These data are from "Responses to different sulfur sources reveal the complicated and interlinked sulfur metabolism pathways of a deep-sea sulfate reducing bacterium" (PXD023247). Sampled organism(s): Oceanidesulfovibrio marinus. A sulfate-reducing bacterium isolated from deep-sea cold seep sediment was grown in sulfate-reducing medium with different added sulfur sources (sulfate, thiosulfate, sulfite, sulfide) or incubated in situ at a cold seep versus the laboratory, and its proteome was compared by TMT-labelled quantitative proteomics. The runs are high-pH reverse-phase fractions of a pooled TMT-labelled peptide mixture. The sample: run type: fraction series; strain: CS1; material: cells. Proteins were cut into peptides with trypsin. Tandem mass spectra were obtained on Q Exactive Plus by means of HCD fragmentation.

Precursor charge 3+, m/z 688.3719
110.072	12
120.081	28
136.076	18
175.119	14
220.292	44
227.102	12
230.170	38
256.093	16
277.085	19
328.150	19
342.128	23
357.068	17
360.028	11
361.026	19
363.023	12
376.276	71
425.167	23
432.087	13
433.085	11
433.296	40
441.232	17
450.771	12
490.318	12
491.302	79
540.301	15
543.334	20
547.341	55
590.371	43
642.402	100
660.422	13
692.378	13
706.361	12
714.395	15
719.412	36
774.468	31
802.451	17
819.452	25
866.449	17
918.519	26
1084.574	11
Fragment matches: 230.170 -> tag ion | 342.128 -> internal PED | 376.276 -> y1 | 491.302 -> y2 | 543.334 -> b3 | 590.371 -> y3 | 642.402 -> b4 | 719.412 -> y4 | 802.451 -> y5-CH4SO | 866.449 -> y5 | 1084.574 -> b8
Candidate: [TMT6plex]-LEAVPEDTLM[Oxidation]EVDK[TMT6plex] (confidence 0.99)
Mods: a TMT 6/10/11-plex tag on the N-terminus, oxidation on M10 and a TMT 6/10/11-plex tag on K14
Molecular formula: C84[13C]8H153N17[15N]2O31S
Calculated monoisotopic mass: 2062.0910 Da
Precursor mass error: +1.4 ppm
Share of listed intensity explained: 44%
Cleavages seen: 8 of 13
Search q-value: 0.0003
Protein match: Flagellar motor switch protein FliG (fliG, A0A6P1ZDN9)
Location: 164-177
Measured neutral mass: 2062.094 Da
Order not fixed by the main ion series: L1-A3, P5-T8